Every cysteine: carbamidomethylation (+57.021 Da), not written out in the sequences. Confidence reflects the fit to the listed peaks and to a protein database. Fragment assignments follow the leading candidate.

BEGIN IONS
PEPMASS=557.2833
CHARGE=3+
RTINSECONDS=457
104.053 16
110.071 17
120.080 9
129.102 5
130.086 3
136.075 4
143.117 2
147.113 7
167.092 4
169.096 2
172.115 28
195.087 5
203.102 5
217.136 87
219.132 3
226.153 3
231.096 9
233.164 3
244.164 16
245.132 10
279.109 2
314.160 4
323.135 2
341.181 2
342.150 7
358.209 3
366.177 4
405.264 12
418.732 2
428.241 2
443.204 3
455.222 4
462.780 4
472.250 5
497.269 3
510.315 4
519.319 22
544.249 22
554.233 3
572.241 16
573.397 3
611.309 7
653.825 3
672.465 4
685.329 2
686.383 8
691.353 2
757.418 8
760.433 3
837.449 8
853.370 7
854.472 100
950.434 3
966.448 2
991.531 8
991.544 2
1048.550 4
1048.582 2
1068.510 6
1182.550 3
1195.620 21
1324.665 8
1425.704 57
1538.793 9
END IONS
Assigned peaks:
ion	m/z
y1	147.113
y2	244.164
y3	358.209
y4	472.250
y6	686.383
y7	757.418
y8	854.472
y9	991.531
y10	1048.550
y11	1195.620
y12	1324.665
y13	1425.704
y14	1538.793
b2	245.132
y1-H2O	129.102
y1-NH3	130.086
y2-H2O	226.153
y3-NH3	341.181
y4-NH3	455.222
y8-NH3	837.449
y8-H2O 2+	418.732
y12-H2O 2+	653.825
b9-H2O	966.448
a2	217.136
int. GH-CO	167.092
int. PA	169.096
int. GH	195.087
int. TE-CO	203.102
int. TE	231.096
int. PATIN	497.269
imm M	104.053
imm H	110.071
imm F	120.080
Peptide candidates: {"MITEFGHPATINNPK": 0.99}
Modified residues: none | Monoisotopic mass: 1668.8294 Da | Precursor error: -0.8 ppm | Neutral mass: 1668.828 Da

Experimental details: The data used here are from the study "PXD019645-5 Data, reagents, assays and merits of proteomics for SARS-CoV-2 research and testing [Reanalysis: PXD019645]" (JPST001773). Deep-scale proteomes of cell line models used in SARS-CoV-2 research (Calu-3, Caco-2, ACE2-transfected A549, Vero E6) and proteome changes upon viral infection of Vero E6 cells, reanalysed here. Proteolysis: trypsin. MS used: Orbitrap Fusion Lumos.